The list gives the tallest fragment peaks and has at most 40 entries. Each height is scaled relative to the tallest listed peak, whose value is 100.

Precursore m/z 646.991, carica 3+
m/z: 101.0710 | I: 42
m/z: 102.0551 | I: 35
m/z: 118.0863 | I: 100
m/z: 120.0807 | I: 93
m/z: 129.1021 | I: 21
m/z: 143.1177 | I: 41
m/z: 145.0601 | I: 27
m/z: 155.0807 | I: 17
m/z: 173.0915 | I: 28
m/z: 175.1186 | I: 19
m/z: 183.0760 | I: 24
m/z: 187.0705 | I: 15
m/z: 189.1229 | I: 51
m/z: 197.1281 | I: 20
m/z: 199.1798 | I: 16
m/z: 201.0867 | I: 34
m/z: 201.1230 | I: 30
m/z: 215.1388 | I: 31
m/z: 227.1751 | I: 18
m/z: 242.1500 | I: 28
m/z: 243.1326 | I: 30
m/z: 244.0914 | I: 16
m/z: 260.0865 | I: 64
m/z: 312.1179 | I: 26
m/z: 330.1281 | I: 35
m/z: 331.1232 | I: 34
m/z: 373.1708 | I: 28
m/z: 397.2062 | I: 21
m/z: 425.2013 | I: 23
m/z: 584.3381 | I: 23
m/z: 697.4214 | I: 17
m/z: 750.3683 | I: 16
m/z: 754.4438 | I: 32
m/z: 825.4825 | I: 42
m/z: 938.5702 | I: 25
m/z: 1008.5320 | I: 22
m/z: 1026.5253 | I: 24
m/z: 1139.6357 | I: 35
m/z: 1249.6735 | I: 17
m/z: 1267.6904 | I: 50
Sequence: LEAGGPFAGLFEFAVEER
ID confidence: 0.60
Peak identities:
m/z: 101.0710 | I: 42 ?
m/z: 102.0551 | I: 35 immonium E
m/z: 118.0863 | I: 100 ?
m/z: 120.0807 | I: 93 immonium F
m/z: 129.1021 | I: 21 ?
m/z: 143.1177 | I: 41 ?
m/z: 145.0601 | I: 27 ?
m/z: 155.0807 | I: 17 ?
m/z: 173.0915 | I: 28 ?
m/z: 175.1186 | I: 19 y1
m/z: 183.0760 | I: 24 ?
m/z: 187.0705 | I: 15 ?
m/z: 189.1229 | I: 51 ?
m/z: 197.1281 | I: 20 ?
m/z: 199.1798 | I: 16 ?
m/z: 201.0867 | I: 34 ?
m/z: 201.1230 | I: 30 ?
m/z: 215.1388 | I: 31 a2
m/z: 227.1751 | I: 18 ?
m/z: 242.1500 | I: 28 ?
m/z: 243.1326 | I: 30 b2
m/z: 244.0914 | I: 16 ?
m/z: 260.0865 | I: 64 ?
m/z: 312.1179 | I: 26 ?
m/z: 330.1281 | I: 35 ?
m/z: 331.1232 | I: 34 ?
m/z: 373.1708 | I: 28 ?
m/z: 397.2062 | I: 21 ?
m/z: 425.2013 | I: 23 ?
m/z: 584.3381 | I: 23 ?
m/z: 697.4214 | I: 17 ?
m/z: 750.3683 | I: 16 y6
m/z: 754.4438 | I: 32 ?
m/z: 825.4825 | I: 42 ?
m/z: 938.5702 | I: 25 ?
m/z: 1008.5320 | I: 22 ?
m/z: 1026.5253 | I: 24 ?
m/z: 1139.6357 | I: 35 ?
m/z: 1249.6735 | I: 17 ?
m/z: 1267.6904 | I: 50 ?

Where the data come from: The biological material was derived from Prorocentrum donghaiense. Sample conditions: material: cells (field phytoplankton); setting: coastal sea, dinoflagellate bloom area; extract: tryptic peptides, high-pH reversed-phase fraction. The protein sample was treated with trypsin for digestion. Fragmentation by HCD; spectra measured on Q Exactive HF.